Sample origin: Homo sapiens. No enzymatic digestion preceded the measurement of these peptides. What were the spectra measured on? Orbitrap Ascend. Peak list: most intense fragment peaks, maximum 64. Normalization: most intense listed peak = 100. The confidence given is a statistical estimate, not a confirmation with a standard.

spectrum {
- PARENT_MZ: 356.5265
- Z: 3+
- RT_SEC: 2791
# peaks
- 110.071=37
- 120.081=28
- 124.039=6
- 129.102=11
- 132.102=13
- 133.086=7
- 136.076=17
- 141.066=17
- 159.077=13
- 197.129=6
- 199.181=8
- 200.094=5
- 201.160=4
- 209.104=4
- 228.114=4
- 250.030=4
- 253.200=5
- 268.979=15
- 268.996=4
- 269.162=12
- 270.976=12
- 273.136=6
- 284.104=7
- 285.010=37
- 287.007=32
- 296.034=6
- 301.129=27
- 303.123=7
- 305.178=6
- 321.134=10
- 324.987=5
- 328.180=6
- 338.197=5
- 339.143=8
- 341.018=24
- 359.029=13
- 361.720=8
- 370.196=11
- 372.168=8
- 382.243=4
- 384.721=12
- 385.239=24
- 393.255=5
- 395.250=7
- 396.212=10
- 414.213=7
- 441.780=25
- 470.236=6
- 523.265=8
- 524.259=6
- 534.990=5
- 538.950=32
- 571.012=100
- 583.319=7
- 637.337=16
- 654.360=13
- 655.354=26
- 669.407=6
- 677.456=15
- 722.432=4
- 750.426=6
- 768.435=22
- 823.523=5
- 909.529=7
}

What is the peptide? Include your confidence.
LYHAISNHL
ID confidence: 0.99

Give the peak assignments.
110.071 → imm(H)
132.102 → y1
136.076 → imm(Y)
269.162 → y2
396.212 → y7^2
414.213 → b3
470.236 → y4
583.319 → y5
637.337 → y6-NH3
654.360 → y6

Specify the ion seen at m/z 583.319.
m/z 583.319 is identified as y5, representing the last 5 residues (ISNHL), charge 1+.